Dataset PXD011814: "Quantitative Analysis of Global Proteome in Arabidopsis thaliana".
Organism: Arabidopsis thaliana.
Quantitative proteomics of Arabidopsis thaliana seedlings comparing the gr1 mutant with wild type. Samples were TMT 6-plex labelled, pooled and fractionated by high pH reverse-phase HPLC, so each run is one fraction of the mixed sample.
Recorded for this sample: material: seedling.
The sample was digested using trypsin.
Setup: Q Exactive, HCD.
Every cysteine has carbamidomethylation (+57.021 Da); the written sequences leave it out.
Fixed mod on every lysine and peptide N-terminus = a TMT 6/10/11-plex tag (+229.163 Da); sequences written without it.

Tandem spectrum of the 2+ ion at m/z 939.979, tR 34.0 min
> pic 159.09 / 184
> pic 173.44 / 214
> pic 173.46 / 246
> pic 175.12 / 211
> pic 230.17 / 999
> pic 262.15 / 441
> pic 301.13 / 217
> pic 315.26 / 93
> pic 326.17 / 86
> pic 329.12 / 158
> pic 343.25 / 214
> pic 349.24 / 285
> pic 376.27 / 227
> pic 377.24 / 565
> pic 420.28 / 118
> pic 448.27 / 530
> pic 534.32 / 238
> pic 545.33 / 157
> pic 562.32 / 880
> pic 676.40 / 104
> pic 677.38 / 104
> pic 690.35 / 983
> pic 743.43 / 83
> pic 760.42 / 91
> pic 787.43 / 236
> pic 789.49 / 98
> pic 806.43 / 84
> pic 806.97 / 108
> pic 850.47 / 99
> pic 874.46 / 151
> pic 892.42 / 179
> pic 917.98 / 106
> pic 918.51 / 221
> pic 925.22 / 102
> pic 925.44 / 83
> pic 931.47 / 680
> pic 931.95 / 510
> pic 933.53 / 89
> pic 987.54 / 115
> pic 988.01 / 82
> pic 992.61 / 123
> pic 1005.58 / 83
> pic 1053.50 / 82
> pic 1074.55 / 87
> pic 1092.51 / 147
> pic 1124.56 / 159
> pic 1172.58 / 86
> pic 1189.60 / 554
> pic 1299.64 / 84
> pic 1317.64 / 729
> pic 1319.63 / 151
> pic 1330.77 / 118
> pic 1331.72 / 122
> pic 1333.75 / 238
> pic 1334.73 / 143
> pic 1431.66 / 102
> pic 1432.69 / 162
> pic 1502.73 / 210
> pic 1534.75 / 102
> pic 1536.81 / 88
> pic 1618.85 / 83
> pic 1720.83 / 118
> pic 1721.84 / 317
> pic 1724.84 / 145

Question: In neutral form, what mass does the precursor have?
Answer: 1877.943 Da, obtained as 2 × (m/z − 1.00728).

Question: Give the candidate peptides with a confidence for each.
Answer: FANPQSLSDWLESR
Confidence: 0.99

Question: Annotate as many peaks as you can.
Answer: 159.09 -> imm(W), 175.12 -> y1, 230.17 -> tag ion, 262.15 -> y2, 349.24 -> a1, 377.24 -> b1, 420.28 -> a2, 448.27 -> b2, 534.32 -> a3, 562.32 -> b3, 690.35 -> y5, 787.43 -> b5, 874.46 -> b6, 892.42 -> y7, 931.47 -> prec-NH3++, 987.54 -> b7, 1172.58 -> b9-NH3, 1189.60 -> b9, 1299.64 -> y11-H2O, 1317.64 -> y11, 1431.66 -> y12, 1502.73 -> y13

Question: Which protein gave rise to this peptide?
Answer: Uncharacterized protein (At5g24460, A0A654G3Z0), residues 88 to 101 (other genes whose proteins hold it: 1).

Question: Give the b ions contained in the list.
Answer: b1, b2, b3, b5, b6, b7 and b9.

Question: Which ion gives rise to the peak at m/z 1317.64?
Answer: That's y11 at m/z 1317.64, in other words the last 11 residues (PQSLSDWLESR), charge 1+.

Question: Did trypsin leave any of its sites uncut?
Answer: No.